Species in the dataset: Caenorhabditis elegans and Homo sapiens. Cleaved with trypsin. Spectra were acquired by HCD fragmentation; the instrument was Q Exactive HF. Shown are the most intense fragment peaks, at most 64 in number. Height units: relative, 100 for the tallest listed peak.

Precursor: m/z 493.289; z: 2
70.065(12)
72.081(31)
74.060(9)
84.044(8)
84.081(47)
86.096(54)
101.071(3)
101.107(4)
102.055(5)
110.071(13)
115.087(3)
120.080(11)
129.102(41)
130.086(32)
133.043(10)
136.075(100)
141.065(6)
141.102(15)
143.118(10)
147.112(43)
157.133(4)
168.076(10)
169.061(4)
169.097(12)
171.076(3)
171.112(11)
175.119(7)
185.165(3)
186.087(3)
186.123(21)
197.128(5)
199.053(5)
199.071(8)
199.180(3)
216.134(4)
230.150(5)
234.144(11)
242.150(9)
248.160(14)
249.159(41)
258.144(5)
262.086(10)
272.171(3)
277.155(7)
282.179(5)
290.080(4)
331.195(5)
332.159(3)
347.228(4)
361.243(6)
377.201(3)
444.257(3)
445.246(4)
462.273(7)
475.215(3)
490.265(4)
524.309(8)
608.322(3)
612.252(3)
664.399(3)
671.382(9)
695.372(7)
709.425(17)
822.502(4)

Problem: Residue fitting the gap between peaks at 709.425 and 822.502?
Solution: gap=113.077; residue=leucine or isoleucine (L/I); residue mass=113.084

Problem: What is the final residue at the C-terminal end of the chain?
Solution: Lysine, i.e. K.

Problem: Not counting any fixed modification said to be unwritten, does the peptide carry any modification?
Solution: Yes, list carbamidomethylation on K3.

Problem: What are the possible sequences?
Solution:
#1 YLK[+57.0215]YLTK	90%

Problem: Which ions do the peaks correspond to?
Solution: 147.112 (y(1) +K), 248.160 (y(2) +T), 361.243 (y(3) +L), 524.309 (y(4) +Y), 709.425 (y(5) +K[+57.0215]), 822.502 (y(6) +L), 277.155 (b(2) +YL), 462.273 (b(3) +K[+57.0215]), 129.102 (y(1)-H2O), 130.086 (y(1)-NH3), 230.150 (y(2)-H2O), 444.257 (b(3)-H2O), 445.246 (b(3)-NH3), 249.159 (a(2)), 74.060 (T immonium), 84.081 (K-NH3 immonium), 86.096 (L/I immonium), 101.107 (K immonium), 136.075 (Y immonium)

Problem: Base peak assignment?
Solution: mz=136.075; ion=Y immonium; description=the immonium ion of tyrosine

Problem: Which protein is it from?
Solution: Large ribosomal subunit protein eL22 (rpl-22, P52819, Caenorhabditis elegans), residues 84 to 90; the same sequence is also encoded elsewhere (other genes: 2).

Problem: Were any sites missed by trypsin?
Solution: There are none.